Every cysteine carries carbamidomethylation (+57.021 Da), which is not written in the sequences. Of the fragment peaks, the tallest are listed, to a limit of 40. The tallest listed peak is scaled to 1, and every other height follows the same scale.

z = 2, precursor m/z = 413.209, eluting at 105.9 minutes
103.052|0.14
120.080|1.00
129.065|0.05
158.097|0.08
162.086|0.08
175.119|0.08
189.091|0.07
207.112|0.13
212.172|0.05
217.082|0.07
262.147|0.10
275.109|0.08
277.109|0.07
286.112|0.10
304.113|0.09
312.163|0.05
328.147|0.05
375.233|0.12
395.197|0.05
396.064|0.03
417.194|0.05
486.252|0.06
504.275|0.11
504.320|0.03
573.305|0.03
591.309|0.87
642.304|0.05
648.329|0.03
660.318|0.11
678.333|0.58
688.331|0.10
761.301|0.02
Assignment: FSSELSR
Estimated probability: 0.99
Modifications: none
Backbone bonds with an ion: 6 of 6
Interpreted peaks: 175.119: y1; 262.147: y2; 375.233: y3; 504.275: y4; 591.309: y5; 678.333: y6; 573.305: y5-H2O; 660.318: y6-H2O; 207.112: a2; 217.082: internal-SE; 304.113: internal-SSE; 417.194: internal-SSEL; 120.080: immonium F

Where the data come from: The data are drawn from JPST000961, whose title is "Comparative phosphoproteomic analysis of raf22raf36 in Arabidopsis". This sample is of Arabidopsis thaliana origin. The study examines how the Raf-like kinases Raf36 and Raf22, which act downstream of SnRK2 kinases, shape abscisic acid (ABA) signalling in Arabidopsis. Phosphoproteomes of wild-type and raf22raf36-1 double mutant plants were compared to find proteins phosphorylated downstream of these kinases. Enzymatic digestion was performed using trypsin. Which instrument? TripleTOF 5600.